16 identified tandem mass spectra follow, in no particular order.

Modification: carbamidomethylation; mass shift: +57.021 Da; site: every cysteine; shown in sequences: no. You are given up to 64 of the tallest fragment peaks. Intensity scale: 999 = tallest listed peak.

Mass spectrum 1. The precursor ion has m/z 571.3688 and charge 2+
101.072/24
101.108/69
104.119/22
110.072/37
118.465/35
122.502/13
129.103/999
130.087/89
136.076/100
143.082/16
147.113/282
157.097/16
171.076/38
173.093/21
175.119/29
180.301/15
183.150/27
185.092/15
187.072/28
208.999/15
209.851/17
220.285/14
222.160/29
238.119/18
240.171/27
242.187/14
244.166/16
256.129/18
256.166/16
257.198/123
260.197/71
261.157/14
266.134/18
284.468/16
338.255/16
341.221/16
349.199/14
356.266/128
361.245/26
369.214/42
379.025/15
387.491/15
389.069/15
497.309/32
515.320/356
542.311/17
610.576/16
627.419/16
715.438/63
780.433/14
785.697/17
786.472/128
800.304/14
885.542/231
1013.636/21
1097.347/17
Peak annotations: y(1) at 147.113 | y(2) at 260.197 | y(3) at 361.245 | y(5) at 515.320 | y(7) at 715.438 | y(8) at 786.472 | y(9) at 885.542 | y(10) at 1013.636 | b(2) at 257.198 | b(3) at 356.266 | b(6) at 627.419 | y(1)-H2O at 129.103 | y(1)-NH3 at 130.087 | y(2)-H2O at 242.187 | y(5)-H2O at 497.309 | b(2)-NH3 at 240.171 | b(3)-H2O at 338.255 | b(5)-NH3²⁺ at 256.166 | a(1) at 101.108 | internal AT at 173.093 | internal PGT-H2O at 238.119 | internal PGT at 256.129 | internal ATVP at 369.214
What it could be:
  KKVATVPGTLK | 99%

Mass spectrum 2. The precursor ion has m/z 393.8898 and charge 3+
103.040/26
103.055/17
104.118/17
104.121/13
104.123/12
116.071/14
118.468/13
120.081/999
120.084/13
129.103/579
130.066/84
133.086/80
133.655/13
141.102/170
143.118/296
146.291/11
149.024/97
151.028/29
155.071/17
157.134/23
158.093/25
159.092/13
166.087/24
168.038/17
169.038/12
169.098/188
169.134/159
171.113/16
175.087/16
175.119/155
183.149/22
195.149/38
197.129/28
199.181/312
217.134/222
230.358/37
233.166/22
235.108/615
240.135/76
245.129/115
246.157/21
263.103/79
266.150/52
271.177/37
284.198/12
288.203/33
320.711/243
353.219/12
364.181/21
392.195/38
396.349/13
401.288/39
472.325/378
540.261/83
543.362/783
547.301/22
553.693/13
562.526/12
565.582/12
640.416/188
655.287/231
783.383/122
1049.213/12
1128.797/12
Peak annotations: y(1) at 175.119 | y(2) at 246.157 | y(4) at 540.261 | y(5) at 655.287 | y(6) at 783.383 | y(6)²⁺ at 392.195 | b(3) at 284.198 | y(1)-NH3 at 158.093 | a(2) at 199.181
What it could be:
  LIGIKDMYAR | 99%

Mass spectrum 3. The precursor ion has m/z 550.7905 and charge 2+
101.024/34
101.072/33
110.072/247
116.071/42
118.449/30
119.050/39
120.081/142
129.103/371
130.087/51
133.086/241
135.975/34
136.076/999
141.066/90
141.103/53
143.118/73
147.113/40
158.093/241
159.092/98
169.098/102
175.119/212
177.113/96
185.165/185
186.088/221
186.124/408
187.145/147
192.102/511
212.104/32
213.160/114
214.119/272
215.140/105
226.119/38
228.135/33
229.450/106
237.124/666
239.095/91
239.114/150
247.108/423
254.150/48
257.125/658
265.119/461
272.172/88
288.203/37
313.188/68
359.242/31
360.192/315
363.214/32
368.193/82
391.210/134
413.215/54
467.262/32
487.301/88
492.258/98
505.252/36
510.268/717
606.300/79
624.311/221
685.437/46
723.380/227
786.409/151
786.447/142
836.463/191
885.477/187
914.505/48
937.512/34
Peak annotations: y(2) at 257.125 | y(4) at 413.215 | y(5) at 510.268 | y(6) at 624.311 | y(7) at 723.380 | y(8) at 836.463 | y(9) at 937.512 | b(2) at 265.119 | y(2)-H2O at 239.114 | y(5)-H2O at 492.258 | y(6)-H2O at 606.300 | b(2)-H2O at 247.108 | b(3)-H2O at 360.192 | a(2) at 237.124 | internal IV-CO at 185.165 | internal VN-CO at 186.124 | internal TI-CO at 187.145 | internal NP at 212.104 | internal IV at 213.160 | internal VN at 214.119 | internal TI at 215.140 | internal PGV at 254.150 | internal VNPG at 368.193 | internal PGVH at 391.210 | Imm-H at 110.072 | Imm-Y at 136.076
What it could be:
  YTIVNPGVHT | 99%

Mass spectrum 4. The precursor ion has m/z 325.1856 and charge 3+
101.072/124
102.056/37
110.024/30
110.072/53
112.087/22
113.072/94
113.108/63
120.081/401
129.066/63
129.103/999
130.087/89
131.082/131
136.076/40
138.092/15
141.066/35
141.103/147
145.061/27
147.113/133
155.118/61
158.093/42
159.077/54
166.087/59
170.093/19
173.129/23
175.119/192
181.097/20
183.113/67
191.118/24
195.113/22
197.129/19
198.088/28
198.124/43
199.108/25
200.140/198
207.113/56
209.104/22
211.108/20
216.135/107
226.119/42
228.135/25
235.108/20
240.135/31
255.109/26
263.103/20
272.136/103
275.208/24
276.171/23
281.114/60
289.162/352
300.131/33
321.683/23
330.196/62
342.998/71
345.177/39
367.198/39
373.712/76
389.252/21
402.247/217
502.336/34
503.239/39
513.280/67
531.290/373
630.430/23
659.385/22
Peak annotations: y(1) at 175.119 | y(2) at 289.162 | y(3) at 402.247 | y(4) at 531.290 | y(5) at 659.385 | y(5)²⁺ at 330.196 | y(6)²⁺ at 373.712 | b(2) at 228.135 | y(1)-NH3 at 158.093 | y(2)-NH3 at 272.136 | y(4)-H2O at 513.280 | y(5)-NH3²⁺ at 321.683 | b(2)-NH3 at 211.108 | a(2) at 200.140 | internal SKE at 345.177 | Imm-E at 102.056 | Imm-R-NH3 at 112.087
What it could be:
  NLSKEINR | 99%

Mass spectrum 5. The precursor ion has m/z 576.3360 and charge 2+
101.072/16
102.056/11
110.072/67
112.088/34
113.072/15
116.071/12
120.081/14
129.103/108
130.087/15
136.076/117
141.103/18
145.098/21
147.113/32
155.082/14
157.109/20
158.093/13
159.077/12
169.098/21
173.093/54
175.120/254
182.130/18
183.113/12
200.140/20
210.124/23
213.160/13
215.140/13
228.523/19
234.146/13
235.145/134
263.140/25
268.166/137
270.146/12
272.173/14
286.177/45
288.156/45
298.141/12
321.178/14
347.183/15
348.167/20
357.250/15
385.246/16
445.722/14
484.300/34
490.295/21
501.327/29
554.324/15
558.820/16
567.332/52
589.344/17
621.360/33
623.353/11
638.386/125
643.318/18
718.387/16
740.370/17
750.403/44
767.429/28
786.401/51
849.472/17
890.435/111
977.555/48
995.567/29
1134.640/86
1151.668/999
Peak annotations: y(1) at 175.120 | y(4) at 501.327 | y(5) at 638.386 | y(6) at 767.429 | y(8)²⁺ at 490.295 | b(2) at 173.093 | b(3) at 286.177 | b(4) at 385.246 | b(9) at 977.555 | y(1)-H2O at 157.109 | y(1)-NH3 at 158.093 | y(4)-NH3 at 484.300 | y(5)-NH3 at 621.360 | y(6)-NH3 at 750.403 | y(7)-NH3 at 849.472 | b(2)-H2O at 155.082 | b(3)-H2O at 268.166 | a(2) at 145.098 | a(4) at 357.250 | parent-H2O²⁺ at 567.332 | parent at 1151.668 | Imm-E at 102.056 | Imm-H at 110.072 | Imm-R-NH3 at 112.088
What it could be:
  ATLVEHGIRR | 99%

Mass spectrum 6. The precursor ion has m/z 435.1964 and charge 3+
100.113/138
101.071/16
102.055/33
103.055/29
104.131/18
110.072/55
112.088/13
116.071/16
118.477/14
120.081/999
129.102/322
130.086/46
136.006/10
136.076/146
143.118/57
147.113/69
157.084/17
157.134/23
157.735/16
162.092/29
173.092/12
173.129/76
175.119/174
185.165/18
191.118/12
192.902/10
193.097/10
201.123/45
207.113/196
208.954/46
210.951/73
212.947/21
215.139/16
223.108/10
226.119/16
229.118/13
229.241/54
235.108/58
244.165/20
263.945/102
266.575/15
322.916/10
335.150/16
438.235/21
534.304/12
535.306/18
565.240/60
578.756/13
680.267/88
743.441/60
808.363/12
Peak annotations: y(1) at 175.119 | y(2) at 335.150 | y(4) at 565.240 | y(5) at 680.267 | y(6) at 808.363 | y(9)²⁺ at 578.756 | b(2) at 235.108 | a(2) at 207.113 | Imm-E at 102.055 | Imm-R-NH3 at 112.088 | Imm-F at 120.081
What it could be:
  FSFNKDETCR | 99%

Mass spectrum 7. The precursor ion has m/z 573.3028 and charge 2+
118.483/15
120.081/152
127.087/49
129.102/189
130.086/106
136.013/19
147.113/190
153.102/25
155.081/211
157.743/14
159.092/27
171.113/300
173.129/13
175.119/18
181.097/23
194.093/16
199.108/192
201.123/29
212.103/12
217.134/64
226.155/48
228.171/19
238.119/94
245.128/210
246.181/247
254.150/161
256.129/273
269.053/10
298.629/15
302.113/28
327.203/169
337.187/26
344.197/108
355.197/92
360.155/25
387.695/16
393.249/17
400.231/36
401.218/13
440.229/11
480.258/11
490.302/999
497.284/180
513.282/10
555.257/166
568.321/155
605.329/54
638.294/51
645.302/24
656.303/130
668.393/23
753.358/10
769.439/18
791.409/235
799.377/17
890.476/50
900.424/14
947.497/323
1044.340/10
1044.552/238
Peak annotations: y(1) at 147.113 | y(2) at 246.181 | y(3) at 393.249 | y(4) at 490.302 | y(5) at 605.329 | y(6) at 791.409 | y(7) at 890.476 | y(8) at 947.497 | y(9) at 1044.552 | b(2) at 199.108 | b(3) at 256.129 | b(4) at 355.197 | b(6) at 656.303 | b(7) at 753.358 | b(8) at 900.424 | y(1)-H2O at 129.102 | y(1)-NH3 at 130.086 | y(2)-H2O at 228.171 | y(6)-NH3²⁺ at 387.695 | b(2)-H2O at 181.097 | b(3)-H2O at 238.119 | b(4)-H2O at 337.187 | b(6)-H2O at 638.294 | a(2) at 171.113 | a(4) at 327.203 | internal PG-CO at 127.087 | internal PG at 155.081 | internal PF-CO at 217.134 | internal PF at 245.128 | internal PGV at 254.150 | internal WD at 302.113 | internal PFV at 344.197 | internal DPF at 360.155 | internal PGVW at 440.229 | internal PGVWD at 555.257 | Imm-F at 120.081 | Imm-W at 159.092
What it could be:
  TPGVWDPFVK | 99%

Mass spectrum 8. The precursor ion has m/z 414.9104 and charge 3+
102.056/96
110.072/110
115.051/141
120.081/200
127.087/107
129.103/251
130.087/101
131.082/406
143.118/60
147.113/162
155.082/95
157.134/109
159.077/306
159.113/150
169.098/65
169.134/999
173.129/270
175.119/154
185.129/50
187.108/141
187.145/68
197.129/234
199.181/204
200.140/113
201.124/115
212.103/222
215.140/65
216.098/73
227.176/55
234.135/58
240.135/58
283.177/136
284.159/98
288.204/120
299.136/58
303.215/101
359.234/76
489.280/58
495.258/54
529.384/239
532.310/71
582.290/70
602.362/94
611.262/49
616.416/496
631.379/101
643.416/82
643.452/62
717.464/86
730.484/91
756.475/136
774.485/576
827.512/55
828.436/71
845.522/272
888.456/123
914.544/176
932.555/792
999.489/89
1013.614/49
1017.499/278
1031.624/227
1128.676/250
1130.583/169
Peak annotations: y(1) at 147.113 | y(2) at 303.215 | y(4) at 529.384 | y(5) at 616.416 | y(6) at 717.464 | y(6)²⁺ at 359.234 | y(7) at 774.485 | y(8) at 845.522 | y(9) at 932.555 | y(10) at 1031.624 | y(11) at 1128.676 | b(2) at 115.051 | b(3) at 212.103 | y(1)-H2O at 129.103 | y(1)-NH3 at 130.087 | y(3)-NH3²⁺ at 200.140 | y(7)-H2O at 756.475 | y(8)-H2O at 827.512 | y(9)-H2O at 914.544 | y(10)-H2O at 1013.614 | internal GP-CO at 127.087 | internal SA-CO at 131.082 | internal GP at 155.082 | internal SA at 159.077 | internal VS-CO at 159.113 | internal VS-H2O at 169.098 | internal PV-CO at 169.134 | internal SI-CO at 173.129 | internal VS at 187.108 | internal PV at 197.129 | internal IL-CO at 199.181 | internal SI at 201.124 | internal SAG at 216.098 | internal IL at 227.176 | internal PVS at 284.159
What it could be:
  GGPVSAGTSILRK | 99%

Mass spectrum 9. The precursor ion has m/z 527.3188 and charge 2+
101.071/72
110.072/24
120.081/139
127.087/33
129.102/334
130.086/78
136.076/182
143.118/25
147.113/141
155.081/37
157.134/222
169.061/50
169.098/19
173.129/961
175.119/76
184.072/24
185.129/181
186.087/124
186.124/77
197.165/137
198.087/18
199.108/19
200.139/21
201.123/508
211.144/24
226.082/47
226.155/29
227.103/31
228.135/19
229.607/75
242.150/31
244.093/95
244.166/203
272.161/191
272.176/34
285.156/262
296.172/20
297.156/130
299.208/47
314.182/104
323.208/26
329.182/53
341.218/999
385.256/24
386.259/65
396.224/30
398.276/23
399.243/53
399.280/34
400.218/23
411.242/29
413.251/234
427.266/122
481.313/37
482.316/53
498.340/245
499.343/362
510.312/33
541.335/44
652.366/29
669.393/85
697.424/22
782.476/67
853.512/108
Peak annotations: y(1) at 147.113 | y(2) at 244.166 | y(3) at 341.218 | y(5) at 541.335 | y(6) at 669.393 | y(7) at 782.476 | y(8) at 853.512 | b(2) at 201.123 | b(3) at 272.161 | y(1)-H2O at 129.102 | y(1)-NH3 at 130.086 | y(2)-H2O at 226.155 | y(3)-H2O at 323.208 | y(6)-NH3 at 652.366 | a(2) at 173.129 | internal LA-CO at 157.134 | internal LA at 185.129 | internal LP at 211.144 | internal LQ at 242.150 | internal LQS at 329.182 | internal ALQS at 400.218 | Imm-Q at 101.071
What it could be:
  SLALQSLPPK | 99%

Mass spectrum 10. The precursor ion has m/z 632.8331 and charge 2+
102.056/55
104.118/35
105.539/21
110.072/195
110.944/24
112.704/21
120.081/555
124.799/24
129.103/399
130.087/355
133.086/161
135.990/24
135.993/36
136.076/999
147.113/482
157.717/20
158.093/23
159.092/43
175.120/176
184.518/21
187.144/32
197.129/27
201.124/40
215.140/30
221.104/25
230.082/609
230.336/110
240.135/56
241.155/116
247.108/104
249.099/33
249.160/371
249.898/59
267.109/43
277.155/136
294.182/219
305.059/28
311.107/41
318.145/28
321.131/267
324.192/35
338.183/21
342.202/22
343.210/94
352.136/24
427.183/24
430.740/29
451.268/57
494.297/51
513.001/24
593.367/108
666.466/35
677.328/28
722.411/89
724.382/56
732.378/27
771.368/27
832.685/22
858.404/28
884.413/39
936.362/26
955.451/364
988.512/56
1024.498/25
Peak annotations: y(1) at 147.113 | y(2) at 294.182 | y(4) at 494.297 | y(5) at 593.367 | y(6) at 722.411 | y(8) at 988.512 | b(2) at 277.155 | b(6) at 771.368 | b(7) at 858.404 | y(1)-H2O at 129.103 | y(1)-NH3 at 130.087 | a(2) at 249.160 | internal SL at 201.124 | internal EH-H2O at 249.099 | internal EH at 267.109 | Imm-E at 102.056 | Imm-H at 110.072 | Imm-F at 120.081 | Imm-Y at 136.076
What it could be:
  LYEHEVSLFK | 99%

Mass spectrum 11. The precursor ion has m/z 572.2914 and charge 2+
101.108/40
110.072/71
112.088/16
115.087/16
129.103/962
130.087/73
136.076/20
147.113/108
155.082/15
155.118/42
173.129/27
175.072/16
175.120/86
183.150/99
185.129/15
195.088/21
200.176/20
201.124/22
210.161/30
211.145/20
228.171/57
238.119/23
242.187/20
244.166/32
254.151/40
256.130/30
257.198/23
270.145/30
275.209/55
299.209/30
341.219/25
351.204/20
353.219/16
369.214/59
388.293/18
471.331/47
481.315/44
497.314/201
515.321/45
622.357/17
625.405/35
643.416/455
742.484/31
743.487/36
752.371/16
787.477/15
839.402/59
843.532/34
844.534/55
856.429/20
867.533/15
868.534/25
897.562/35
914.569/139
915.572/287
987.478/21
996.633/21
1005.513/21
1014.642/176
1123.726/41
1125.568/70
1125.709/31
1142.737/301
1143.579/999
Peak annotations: y(1) at 175.120 | y(7) at 856.429 | b(2) at 175.072 | y(6)-NH3 at 752.371 | y(7)-NH3 at 839.402 | b(3)-H2O at 270.145 | parent at 1143.579 | Imm-R-NH3 at 112.088 | Imm-Y at 136.076
What it could be:
  SSISSTSYRR | 90%

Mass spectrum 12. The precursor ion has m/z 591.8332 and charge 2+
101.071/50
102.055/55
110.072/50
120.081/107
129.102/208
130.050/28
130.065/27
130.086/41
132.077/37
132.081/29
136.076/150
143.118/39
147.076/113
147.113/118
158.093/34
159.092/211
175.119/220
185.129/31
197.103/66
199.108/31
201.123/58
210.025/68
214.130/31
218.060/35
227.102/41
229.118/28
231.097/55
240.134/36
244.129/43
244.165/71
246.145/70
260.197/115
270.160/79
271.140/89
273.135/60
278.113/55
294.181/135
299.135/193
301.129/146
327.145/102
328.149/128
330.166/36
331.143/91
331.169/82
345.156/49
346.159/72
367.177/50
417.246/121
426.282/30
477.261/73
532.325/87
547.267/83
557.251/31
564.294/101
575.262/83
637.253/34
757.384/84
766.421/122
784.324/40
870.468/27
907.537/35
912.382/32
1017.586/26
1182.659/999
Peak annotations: y(1) at 175.119 | y(3) at 417.246 | y(6) at 757.384 | y(7) at 870.468 | b(2) at 214.130 | b(4) at 426.282 | b(7) at 766.421 | y(1)-NH3 at 158.093 | b(2)-NH3 at 197.103 | parent at 1182.659 | Imm-Q at 101.071 | Imm-E at 102.055
What it could be:
  GRVLPQDLER | 90%

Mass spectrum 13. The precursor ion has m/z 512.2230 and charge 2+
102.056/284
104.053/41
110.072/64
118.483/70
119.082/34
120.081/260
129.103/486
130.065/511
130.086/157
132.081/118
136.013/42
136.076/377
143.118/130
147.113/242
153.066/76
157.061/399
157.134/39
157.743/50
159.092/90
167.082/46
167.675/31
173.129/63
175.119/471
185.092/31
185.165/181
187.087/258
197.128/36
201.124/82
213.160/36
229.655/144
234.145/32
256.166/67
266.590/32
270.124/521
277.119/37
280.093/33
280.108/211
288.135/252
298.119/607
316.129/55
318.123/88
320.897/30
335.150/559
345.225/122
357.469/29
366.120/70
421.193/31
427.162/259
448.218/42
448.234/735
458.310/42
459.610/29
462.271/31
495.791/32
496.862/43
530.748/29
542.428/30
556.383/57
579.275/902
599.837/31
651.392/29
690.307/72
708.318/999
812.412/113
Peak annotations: y(1) at 175.119 | y(2) at 335.150 | y(3) at 448.234 | y(4) at 579.275 | y(5) at 708.318 | b(2) at 316.129 | y(2)-NH3 at 318.123 | y(5)-H2O at 690.307 | b(2)-H2O at 298.119 | b(3)-H2O at 427.162 | a(1) at 102.056 | a(2) at 288.135 | Imm-M at 104.053 | Imm-W at 159.092
What it could be:
  EWEMLCR | 99%

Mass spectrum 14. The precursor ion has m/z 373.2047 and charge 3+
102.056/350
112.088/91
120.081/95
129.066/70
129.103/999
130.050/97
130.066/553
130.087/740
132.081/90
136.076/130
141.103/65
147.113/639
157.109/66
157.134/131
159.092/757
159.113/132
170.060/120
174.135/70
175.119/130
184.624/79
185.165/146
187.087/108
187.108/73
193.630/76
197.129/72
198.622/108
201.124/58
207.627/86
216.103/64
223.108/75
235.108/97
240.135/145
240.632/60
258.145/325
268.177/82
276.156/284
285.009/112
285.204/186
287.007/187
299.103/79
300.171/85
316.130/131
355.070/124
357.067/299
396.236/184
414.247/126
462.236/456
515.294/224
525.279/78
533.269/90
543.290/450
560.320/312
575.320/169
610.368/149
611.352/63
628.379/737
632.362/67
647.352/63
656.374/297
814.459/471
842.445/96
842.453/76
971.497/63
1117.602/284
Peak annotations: y(1) at 147.113 | y(2) at 276.156 | y(3) at 462.236 | y(4) at 575.320 | b(2) at 285.204 | b(3) at 414.247 | b(3)²⁺ at 207.627 | b(4) at 543.290 | b(5) at 656.374 | b(6) at 842.453 | b(7) at 971.497 | y(1)-H2O at 129.103 | y(1)-NH3 at 130.087 | y(2)-H2O at 258.145 | y(3)-NH3²⁺ at 223.108 | b(2)-NH3 at 268.177 | b(3)-H2O at 396.236 | b(3)-H2O²⁺ at 198.622 | b(4)-H2O at 525.279 | a(4) at 515.294 | a(5) at 628.379 | a(6) at 814.459 | parent at 1117.602 | internal LW at 300.171 | internal WE at 316.130 | Imm-E at 102.056 | Imm-R-NH3 at 112.088 | Imm-W at 159.092
What it could be:
  RKEELWEK | 99%

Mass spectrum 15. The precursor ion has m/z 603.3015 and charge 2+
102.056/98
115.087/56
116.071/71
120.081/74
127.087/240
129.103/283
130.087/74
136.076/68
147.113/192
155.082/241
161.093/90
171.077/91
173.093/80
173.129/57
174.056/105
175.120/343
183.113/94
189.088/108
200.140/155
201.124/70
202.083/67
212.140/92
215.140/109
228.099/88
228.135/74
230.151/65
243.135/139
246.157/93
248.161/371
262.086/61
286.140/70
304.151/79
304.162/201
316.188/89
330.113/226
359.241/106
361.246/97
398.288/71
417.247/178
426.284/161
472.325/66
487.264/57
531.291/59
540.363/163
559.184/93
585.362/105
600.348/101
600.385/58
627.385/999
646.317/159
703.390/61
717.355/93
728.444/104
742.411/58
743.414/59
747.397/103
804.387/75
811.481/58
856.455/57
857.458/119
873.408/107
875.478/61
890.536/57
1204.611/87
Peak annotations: y(1) at 175.120 | y(2) at 246.157 | y(3) at 359.241 | y(4) at 472.325 | y(5) at 600.385 | y(6) at 728.444 | y(7) at 875.478 | b(2) at 202.083 | y(7)-CH4SO at 811.481 | Imm-E at 102.056
What it could be:
  NSEM(+15.99)QQILAR | 90%

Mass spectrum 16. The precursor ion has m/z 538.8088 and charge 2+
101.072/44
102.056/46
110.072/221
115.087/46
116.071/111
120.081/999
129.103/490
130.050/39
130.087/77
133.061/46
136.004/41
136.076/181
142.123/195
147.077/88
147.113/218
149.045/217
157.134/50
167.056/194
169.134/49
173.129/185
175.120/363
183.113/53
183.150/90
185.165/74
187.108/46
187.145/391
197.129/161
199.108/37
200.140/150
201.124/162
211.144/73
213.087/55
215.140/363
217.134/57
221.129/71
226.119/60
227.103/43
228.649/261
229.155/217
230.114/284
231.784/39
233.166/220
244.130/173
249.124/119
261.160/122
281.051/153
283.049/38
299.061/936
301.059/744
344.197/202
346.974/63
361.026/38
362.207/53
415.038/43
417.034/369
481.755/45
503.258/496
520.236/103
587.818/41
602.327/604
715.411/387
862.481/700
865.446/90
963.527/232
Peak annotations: y(1) at 175.120 | y(4) at 503.258 | y(5) at 602.327 | y(6) at 715.411 | y(7) at 862.481 | y(8) at 963.527 | b(2) at 215.140 | b(3) at 362.207 | b(2)-H2O at 197.129 | b(3)-H2O at 344.197 | a(2) at 187.145 | Imm-Q at 101.072 | Imm-E at 102.056 | Imm-F at 120.081
What it could be:
  ITFLVAQER | 99%

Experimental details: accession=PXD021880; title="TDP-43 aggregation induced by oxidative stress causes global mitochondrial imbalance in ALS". Sample species: Mus musculus. Peptides were produced with trypsin as the protease. Spectra were acquired on Q Exactive HF. The peak lists were processed by MaxQuant, which moves fragments of known charge to their 1+ m/z.